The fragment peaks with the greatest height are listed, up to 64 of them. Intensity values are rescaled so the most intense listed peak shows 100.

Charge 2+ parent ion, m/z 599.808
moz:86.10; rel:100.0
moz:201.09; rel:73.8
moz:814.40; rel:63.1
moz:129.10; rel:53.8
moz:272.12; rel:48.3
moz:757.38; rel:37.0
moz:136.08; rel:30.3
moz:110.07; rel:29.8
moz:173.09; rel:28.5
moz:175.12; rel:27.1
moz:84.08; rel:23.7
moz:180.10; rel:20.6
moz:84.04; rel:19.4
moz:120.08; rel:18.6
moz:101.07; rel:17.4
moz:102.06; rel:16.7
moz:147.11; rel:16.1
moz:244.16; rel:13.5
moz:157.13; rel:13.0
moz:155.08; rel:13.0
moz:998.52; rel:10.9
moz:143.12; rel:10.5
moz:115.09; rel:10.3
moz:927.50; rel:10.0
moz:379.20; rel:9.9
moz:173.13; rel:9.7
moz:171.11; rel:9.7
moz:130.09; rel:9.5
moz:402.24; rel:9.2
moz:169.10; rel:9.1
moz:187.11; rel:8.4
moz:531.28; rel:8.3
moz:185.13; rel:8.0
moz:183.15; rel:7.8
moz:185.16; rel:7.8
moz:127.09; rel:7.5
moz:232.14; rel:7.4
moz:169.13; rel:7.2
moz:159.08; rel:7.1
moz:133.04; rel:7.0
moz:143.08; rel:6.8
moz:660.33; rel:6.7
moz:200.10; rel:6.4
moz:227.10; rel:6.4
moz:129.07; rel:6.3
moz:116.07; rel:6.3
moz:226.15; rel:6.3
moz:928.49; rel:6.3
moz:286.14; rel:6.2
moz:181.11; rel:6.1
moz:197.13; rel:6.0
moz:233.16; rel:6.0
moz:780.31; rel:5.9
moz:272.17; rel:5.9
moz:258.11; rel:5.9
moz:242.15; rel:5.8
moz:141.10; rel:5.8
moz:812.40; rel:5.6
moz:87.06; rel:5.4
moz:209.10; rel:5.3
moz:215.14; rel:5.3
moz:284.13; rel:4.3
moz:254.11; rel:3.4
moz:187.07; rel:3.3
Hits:
- AEALGPEEAGVR | confident, 99%
Mods: none
Elemental formula: C50H83N15O19
Calculated monoisotopic mass: 1197.5990 Da
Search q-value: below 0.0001
Protein: RNA helicase aquarius N-terminal domain-containing protein (PANT1444_LOCUS2894, A0A7S0E272)
Location: 158-169
Precursor neutral mass: 1197.601 Da
Order not shown by the fragments: A1-E2, A9-V11
Annotated peaks:
moz:86.10; rel:100.0; ann:imm(L/I)
moz:201.09; rel:73.8; ann:b2
moz:814.40; rel:63.1; ann:y8
moz:129.10; rel:53.8; ann:none
moz:272.12; rel:48.3; ann:b3
moz:757.38; rel:37.0; ann:y7
moz:136.08; rel:30.3; ann:none
moz:110.07; rel:29.8; ann:none
moz:173.09; rel:28.5; ann:a2
moz:175.12; rel:27.1; ann:y1
moz:84.08; rel:23.7; ann:none
moz:180.10; rel:20.6; ann:none
moz:84.04; rel:19.4; ann:imm(E-H2O)
moz:120.08; rel:18.6; ann:none
moz:101.07; rel:17.4; ann:int AG-CO
moz:102.06; rel:16.7; ann:imm(E)
moz:147.11; rel:16.1; ann:none
moz:244.16; rel:13.5; ann:none
moz:157.13; rel:13.0; ann:int AL-CO
moz:155.08; rel:13.0; ann:int GP
moz:998.52; rel:10.9; ann:y10
moz:143.12; rel:10.5; ann:int LG-CO
moz:115.09; rel:10.3; ann:none
moz:927.50; rel:10.0; ann:y9
moz:379.20; rel:9.9; ann:y7++
moz:173.13; rel:9.7; ann:none
moz:171.11; rel:9.7; ann:int LG
moz:130.09; rel:9.5; ann:none
moz:402.24; rel:9.2; ann:y4
moz:169.10; rel:9.1; ann:none
moz:187.11; rel:8.4; ann:none
moz:531.28; rel:8.3; ann:y5
moz:185.13; rel:8.0; ann:int AL
moz:183.15; rel:7.8; ann:none
moz:185.16; rel:7.8; ann:none
moz:127.09; rel:7.5; ann:int GP-CO
moz:232.14; rel:7.4; ann:none
moz:169.13; rel:7.2; ann:none
moz:159.08; rel:7.1; ann:none
moz:133.04; rel:7.0; ann:none
moz:143.08; rel:6.8; ann:none
moz:660.33; rel:6.7; ann:y6
moz:200.10; rel:6.4; ann:none
moz:227.10; rel:6.4; ann:int PE
moz:129.07; rel:6.3; ann:int AG
moz:116.07; rel:6.3; ann:none
moz:226.15; rel:6.3; ann:none
moz:928.49; rel:6.3; ann:none
moz:286.14; rel:6.2; ann:none
moz:181.11; rel:6.1; ann:none
moz:197.13; rel:6.0; ann:none
moz:233.16; rel:6.0; ann:none
moz:780.31; rel:5.9; ann:none
moz:272.17; rel:5.9; ann:none
moz:258.11; rel:5.9; ann:int EAG
moz:242.15; rel:5.8; ann:int ALG
moz:141.10; rel:5.8; ann:none
moz:812.40; rel:5.6; ann:none
moz:87.06; rel:5.4; ann:none
moz:209.10; rel:5.3; ann:none
moz:215.14; rel:5.3; ann:none
moz:284.13; rel:4.3; ann:int GPE
moz:254.11; rel:3.4; ann:b3-H2O
moz:187.07; rel:3.3; ann:none

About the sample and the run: Source species: Phaeocystis antarctica. Digest: trypsin. MS/MS acquired on Q Exactive.